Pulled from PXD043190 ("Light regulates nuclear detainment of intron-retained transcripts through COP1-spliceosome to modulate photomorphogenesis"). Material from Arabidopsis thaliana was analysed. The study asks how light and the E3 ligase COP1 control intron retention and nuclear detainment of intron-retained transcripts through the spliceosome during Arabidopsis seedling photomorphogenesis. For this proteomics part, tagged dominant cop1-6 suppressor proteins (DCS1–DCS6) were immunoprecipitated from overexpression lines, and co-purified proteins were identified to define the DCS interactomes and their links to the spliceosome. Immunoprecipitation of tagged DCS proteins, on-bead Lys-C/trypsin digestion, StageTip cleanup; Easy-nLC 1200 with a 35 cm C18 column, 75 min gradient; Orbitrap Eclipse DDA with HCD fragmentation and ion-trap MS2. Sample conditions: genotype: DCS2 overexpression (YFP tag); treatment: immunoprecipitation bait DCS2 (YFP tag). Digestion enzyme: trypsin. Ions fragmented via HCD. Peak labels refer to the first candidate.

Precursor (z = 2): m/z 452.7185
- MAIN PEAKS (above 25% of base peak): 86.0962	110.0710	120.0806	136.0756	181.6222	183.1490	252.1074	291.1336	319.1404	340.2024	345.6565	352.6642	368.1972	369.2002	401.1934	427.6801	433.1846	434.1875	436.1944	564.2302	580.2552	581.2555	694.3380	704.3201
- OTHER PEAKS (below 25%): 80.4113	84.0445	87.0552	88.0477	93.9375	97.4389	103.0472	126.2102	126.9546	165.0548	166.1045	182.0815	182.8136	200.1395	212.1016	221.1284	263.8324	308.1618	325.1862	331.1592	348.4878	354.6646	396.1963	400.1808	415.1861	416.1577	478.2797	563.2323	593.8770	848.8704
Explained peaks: 86.0962 imm. L/I, 87.0552 a(1), 110.0710 imm. H, 120.0806 imm. F, 136.0756 imm. Y, 182.0815 y(1), 212.1016 b(2), 308.1618 b(3)-NH3, 319.1404 y(2), 325.1862 b(3), 416.1577 y(3)-NH3, 433.1846 y(3), 563.2323 y(4)-NH3, 580.2552 y(4)
Candidates, best first:
- NPIFNHY | 0.95
Chemical formula: C43H57N11O11
Precursor mass error: -1.6 ppm
Backbone bonds with an ion: 5 of 6
Neutral mass: 903.422 Da
Termini: one end was not made by the enzyme
Residues whose order the peaks leave open: N1-P2